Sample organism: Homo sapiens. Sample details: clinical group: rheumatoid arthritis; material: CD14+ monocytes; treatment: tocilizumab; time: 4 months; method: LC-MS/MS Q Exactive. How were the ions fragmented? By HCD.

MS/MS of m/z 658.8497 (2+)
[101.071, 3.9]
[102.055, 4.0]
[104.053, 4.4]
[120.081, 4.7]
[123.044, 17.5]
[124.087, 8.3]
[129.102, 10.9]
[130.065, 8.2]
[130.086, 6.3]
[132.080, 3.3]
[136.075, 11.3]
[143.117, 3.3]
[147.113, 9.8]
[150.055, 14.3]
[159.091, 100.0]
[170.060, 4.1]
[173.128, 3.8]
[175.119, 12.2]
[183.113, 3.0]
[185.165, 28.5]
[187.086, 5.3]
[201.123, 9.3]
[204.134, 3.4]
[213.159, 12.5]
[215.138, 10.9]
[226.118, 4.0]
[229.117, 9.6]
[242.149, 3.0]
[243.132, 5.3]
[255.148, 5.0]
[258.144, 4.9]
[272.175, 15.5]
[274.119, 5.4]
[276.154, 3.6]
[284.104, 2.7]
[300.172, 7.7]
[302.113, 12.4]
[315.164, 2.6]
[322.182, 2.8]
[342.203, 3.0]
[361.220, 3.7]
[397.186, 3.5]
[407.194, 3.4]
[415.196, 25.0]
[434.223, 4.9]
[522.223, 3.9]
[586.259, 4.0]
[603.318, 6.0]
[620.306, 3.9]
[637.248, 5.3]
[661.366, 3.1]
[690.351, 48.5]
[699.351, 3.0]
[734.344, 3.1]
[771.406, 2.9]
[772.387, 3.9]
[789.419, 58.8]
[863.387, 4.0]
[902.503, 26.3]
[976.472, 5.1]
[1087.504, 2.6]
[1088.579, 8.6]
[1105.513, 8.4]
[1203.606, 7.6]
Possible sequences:
1) IDWLVSNQSVR [high, 99%]
Formula: C58H93N17O18 | Calculated monoisotopic mass: 1315.6884 Da | Cleavages seen: 8 of 10 | Source protein: Pleckstrin (PLEK, P08567) | Residues: 162-172 | Residues the ladder does not order: N7-Q8, S9-V10
Assignments: 101.071: imm. Q | 159.091: imm. W | 175.119: y1 | 185.165: internal LV-CO | 201.123: a2 | 213.159: internal LV | 229.117: b2 | 272.175: internal WL-CO | 274.119: internal DW-CO | 300.172: internal WL | 302.113: internal DW | 315.164: internal QSV | 361.220: y3 | 397.186: b3-H2O | 415.196: b3 | 603.318: y5 | 690.351: y6 | 771.406: y7-H2O | 772.387: y7-NH3 | 789.419: y7 | 902.503: y8 | 1088.579: y9 | 1203.606: y10